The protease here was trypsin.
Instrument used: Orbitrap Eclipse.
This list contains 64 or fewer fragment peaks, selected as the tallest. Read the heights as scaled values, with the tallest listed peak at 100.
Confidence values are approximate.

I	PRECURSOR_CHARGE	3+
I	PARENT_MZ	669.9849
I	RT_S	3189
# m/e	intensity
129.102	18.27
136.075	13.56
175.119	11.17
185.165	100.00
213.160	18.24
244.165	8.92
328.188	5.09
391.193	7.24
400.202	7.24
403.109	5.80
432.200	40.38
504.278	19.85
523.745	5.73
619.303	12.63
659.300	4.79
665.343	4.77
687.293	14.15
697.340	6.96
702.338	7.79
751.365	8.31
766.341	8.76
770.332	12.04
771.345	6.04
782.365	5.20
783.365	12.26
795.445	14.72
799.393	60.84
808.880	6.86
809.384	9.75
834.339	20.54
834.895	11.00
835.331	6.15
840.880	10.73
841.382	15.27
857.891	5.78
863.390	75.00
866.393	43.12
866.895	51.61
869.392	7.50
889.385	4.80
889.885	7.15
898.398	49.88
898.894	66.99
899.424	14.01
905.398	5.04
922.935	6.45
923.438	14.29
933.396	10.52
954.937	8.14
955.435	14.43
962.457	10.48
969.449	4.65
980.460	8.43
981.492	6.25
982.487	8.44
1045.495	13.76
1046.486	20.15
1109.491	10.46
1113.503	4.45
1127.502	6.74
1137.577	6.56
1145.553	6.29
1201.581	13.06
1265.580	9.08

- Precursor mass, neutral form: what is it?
  Subtract 1.00728 from the m/z and multiply the result by 3: 2006.933 Da.

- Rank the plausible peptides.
  * VIDDGDKGVM[+15.9949]VPM[+15.9949]DLSER [confident, 99%]

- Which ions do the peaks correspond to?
  185.17: a2+
863.39: y7+
898.89: y16++ isotope
799.39: y7-CH4SO+
866.90: y16-CH4SO++ isotope
898.40: y16++
866.39: y16-CH4SO++
432.20: y7++
1046.49: b10+
504.28: y4+
213.16: b2+
841.38: y15++ isotope
955.44: y17++ isotope
1045.50: y9-CH4SO+
1201.58: y11-CH4SO+
619.30: y5+
783.37: y14++
175.12: y1+
840.88: y15++
962.46: y8+
1109.49: y9+
809.38: b15++
1265.58: y11+
766.34: y6+
982.49: b10-CH4SO+
751.37: y14-CH4SO++
954.94: y17++
702.34: y6-CH4SO+
391.19: y3+
400.20: y7-CH4SO++
889.89: y16-NH3++
697.34: y12++
808.88: y15-CH4SO++
922.94: y17-CH4SO++
1145.55: b11+
403.11: internal DDGD
523.75: b10++
782.37: b8-H2O+
328.19: b3+
889.39: y16-H2O++
665.34: y12-CH4SO++

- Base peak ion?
  Peak at m/z 185.165, assigned a2+: the first 2 residues (VI), charge 1+, minus CO.

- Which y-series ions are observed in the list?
  y1, y3, y4, y5, y6, y7, y8, y9, y11, y12, y14, y15, y16 and y17.